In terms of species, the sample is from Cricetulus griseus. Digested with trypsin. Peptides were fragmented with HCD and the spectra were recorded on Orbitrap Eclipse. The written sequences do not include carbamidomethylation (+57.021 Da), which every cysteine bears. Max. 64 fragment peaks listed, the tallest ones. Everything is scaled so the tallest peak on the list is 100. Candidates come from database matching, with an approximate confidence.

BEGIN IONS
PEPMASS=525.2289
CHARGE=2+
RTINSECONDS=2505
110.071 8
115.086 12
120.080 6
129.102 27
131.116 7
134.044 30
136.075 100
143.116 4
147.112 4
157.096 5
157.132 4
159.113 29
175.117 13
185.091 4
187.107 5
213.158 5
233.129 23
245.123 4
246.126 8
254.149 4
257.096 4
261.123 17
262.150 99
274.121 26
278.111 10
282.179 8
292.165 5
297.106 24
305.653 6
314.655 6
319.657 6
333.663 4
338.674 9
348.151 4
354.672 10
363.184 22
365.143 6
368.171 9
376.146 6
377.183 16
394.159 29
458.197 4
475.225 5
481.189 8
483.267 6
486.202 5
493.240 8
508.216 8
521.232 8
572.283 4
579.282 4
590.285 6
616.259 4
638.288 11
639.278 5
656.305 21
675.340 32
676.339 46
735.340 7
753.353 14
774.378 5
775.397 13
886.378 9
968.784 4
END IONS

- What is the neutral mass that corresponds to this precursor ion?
  M = (m/z − 1.00728) × 2 = 1048.443 Da.

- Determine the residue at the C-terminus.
  It is aspartate (D).

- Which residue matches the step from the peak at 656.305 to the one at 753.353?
  The spacing of 97.048 matches proline (P), whose residue mass is 97.053.

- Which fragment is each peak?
  y1 +D: 134.04
y2 +Y: 297.11
y3 +P: 394.16
y4 +S: 481.19
y7 +KNY: 886.38
b2 +YK: 292.17
b5 +NYS: 656.31
b6 +P: 753.35
b6 2+: 377.18
y3-H2O: 376.15
b5-H2O: 638.29
b5-NH3: 639.28
b6-H2O: 735.34
b6-H2O 2+: 368.17
int(YSP): 348.15
int(NYS): 365.14
int(KNYS): 493.24
Y immonium: 136.08

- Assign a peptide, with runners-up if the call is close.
  YKNYSPYD
Conf.: 99%
Lower-ranked matches: none

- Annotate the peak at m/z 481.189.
  The ion at m/z 481.189 is y4, corresponding to the last 4 residues (SPYD), charge 1+.

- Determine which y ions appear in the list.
  y1, y2, y3, y4 and y7.